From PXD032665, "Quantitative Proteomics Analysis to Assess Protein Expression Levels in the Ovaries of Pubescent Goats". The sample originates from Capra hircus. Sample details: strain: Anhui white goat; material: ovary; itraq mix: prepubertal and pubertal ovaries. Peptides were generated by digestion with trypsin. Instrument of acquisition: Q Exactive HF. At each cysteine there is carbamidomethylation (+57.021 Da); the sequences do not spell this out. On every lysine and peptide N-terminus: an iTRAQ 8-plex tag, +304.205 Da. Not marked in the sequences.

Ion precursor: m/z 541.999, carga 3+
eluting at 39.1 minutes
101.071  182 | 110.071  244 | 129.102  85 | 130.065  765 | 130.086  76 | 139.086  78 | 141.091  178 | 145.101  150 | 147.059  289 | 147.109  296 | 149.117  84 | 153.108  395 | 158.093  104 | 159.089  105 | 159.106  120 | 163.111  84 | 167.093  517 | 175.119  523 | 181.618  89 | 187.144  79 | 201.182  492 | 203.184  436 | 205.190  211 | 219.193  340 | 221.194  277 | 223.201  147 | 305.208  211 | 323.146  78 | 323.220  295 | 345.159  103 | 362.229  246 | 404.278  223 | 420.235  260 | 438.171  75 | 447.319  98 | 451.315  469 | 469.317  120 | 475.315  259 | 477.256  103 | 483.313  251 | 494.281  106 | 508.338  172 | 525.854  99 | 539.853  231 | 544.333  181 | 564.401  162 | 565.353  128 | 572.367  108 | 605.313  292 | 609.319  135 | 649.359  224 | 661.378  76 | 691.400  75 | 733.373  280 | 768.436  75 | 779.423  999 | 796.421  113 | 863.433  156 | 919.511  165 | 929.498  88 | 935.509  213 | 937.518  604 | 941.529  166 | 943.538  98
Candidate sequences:
1) DGQQLTLLK: 90%
Formula: C58[13C]14H126N18[15N]2O21 | Theoretical neutral mass: 1622.9817 Da | Bonds covered: 6 of 8 | Precursor neutral mass: 1622.975 Da
Peak labels:
101.071	immonium Q
305.208	intact tag
420.235	b1
451.315	y1
477.256	b2
564.401	y2
565.353	y7-18^2
605.313	b3
733.373	b4
929.498	b6-18